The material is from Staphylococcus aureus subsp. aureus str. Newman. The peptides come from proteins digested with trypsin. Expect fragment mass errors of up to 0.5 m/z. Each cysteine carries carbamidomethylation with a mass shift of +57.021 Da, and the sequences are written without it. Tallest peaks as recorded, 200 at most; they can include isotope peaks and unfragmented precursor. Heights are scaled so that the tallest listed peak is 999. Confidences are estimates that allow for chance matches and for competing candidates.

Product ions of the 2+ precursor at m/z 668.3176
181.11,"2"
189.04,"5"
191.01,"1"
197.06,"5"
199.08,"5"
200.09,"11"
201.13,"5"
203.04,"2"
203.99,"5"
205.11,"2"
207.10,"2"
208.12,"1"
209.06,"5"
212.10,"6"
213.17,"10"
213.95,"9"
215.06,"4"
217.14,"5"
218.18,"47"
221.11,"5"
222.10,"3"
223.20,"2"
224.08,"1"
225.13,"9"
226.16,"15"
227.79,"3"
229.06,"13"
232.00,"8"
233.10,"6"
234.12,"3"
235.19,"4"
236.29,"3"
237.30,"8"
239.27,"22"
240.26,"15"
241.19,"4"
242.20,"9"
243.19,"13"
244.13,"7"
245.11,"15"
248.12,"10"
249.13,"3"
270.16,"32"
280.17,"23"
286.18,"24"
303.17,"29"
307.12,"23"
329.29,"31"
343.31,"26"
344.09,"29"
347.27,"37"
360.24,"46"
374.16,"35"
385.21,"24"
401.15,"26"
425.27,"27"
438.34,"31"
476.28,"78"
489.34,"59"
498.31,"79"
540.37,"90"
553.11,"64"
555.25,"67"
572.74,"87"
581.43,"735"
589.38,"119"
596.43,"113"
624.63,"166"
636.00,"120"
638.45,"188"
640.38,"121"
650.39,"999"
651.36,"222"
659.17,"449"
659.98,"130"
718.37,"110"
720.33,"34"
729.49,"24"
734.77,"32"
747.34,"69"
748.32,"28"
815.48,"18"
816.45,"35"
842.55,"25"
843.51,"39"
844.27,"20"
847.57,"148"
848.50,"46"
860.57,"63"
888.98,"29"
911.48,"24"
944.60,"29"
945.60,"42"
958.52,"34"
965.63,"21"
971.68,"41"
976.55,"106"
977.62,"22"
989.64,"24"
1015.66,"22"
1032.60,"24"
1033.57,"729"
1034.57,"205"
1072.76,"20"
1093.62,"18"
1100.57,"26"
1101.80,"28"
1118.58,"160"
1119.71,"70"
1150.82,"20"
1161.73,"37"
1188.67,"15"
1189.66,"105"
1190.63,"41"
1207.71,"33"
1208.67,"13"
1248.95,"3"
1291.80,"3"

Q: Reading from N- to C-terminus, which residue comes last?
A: Lysine [K].

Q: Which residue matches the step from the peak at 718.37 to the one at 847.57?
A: Measured gap 129.20 versus residue mass 129.04: a match to glutamate (E).

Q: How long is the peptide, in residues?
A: 12 amino acid residues.

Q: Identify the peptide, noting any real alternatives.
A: SSKGEEELEEAK
Confidence: high, 99%
Could also be: none

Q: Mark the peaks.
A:
218.18	y2
286.18	b3-NH3
303.17	b3
329.29	y3-H2O
343.31	b4-NH3
347.27	y3
360.24	b4
476.28	y4
489.34	b5
581.43	y10²⁺
589.38	y5
659.17	parent-H2O²⁺
718.37	y6
729.49	b7-H2O
747.34	b7
748.32	b7 isotope
842.55	b8-H2O
843.51	b8-NH3
847.57	y7
848.50	y7 isotope
860.57	b8
958.52	y8-H2O
976.55	y8
977.62	y8 isotope
989.64	b9
1033.57	y9
1034.57	y9 isotope
1100.57	b10-H2O
1118.58	b10
1119.71	b10 isotope
1161.73	y10
1189.66	b11
1190.63	b11 isotope

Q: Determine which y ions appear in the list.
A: y2, y3, y4, y5, y6, y7, y8, y9 and y10.